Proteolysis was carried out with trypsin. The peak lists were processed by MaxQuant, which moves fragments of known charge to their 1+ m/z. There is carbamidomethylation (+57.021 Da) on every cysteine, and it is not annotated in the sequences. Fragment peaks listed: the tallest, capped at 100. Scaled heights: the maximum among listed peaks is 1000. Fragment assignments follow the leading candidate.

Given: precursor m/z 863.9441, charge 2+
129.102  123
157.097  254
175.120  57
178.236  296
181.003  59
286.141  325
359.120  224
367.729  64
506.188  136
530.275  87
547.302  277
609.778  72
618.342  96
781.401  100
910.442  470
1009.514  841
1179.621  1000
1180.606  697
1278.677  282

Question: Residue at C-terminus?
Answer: Arginine (R).

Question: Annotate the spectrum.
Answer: 175.120 is y1 +R, 547.302 is y4 +PFQ, 618.342 is y5 +A, 781.401 is y6 +Y, 910.442 is y7 +E, 1009.514 is y8 +V, 1179.621 is y10 +GI, 1278.677 is y11 +V, 157.097 is b2 +GV, 286.141 is b3 +E, 1180.606 is b11, 530.275 is y4-17, 129.102 is a2

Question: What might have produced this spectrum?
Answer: {"GVEYVGIVEYAPFQR": "confident, 99%"}